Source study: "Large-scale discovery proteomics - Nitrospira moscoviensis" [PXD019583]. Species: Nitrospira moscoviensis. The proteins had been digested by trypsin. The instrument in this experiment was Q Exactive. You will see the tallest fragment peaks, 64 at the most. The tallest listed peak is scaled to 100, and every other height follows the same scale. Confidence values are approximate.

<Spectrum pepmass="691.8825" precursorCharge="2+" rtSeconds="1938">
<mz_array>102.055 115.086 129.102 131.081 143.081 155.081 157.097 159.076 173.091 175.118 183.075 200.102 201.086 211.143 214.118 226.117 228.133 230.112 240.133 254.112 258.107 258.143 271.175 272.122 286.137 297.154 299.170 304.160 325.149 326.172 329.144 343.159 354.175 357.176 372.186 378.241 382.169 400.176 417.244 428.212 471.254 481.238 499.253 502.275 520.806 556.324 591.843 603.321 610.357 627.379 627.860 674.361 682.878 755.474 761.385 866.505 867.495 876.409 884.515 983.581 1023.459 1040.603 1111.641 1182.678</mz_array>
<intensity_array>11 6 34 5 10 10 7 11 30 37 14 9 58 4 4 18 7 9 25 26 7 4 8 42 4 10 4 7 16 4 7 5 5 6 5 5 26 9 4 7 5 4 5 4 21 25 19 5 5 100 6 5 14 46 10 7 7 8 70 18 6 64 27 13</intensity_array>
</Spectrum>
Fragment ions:
* 102.06 = a1
* 115.09 = int. AA-CO
* 129.10 = int. GV-CO
* 143.08 = int. AA
* 157.10 = int. GV
* 173.09 = a2
* 175.12 = y1
* 183.08 = b2-H2O
* 200.10 = int. AAG
* 201.09 = b2
* 211.14 = int. PL
* 214.12 = int. AAA
* 228.13 = int. AGV
* 240.13 = int. EK-H2O
* 254.11 = b3-H2O
* 258.14 = int. EK
* 272.12 = b3
* 286.14 = int. GVE
* 299.17 = int. AAGV
* 304.16 = y2
* 325.15 = b4-H2O
* 343.16 = b4
* 357.18 = int. AGVE
* 372.19 = a5
* 378.24 = y6++
* 382.17 = b5-H2O
* 400.18 = b5
* 417.24 = y3
* 471.25 = a6
* 481.24 = b6-H2O
* 499.25 = b6
* 520.81 = y9++
* 556.32 = y10++
* 591.84 = y11++
* 610.36 = y5-NH3
* 627.38 = y5
* 682.88 = precursor-H2O++
* 755.47 = y6
* 866.51 = y7-H2O
* 867.50 = y7-NH3
* 884.52 = y7
* 983.58 = y8
* 1040.60 = y9
* 1111.64 = y10
* 1182.68 = y11
Best hit: EAAAGVEKPLLER [0.99]
Chemical formula: C60H103N17O20 | Calculated mass: 1381.7565 Da | Matched intensity: 86% | Backbone bonds with an ion: 10 of 12 | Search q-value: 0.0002 | Source protein: Uncharacterized protein (NITMOv2_0848, A0A0K2G8J3) | Location: 166-178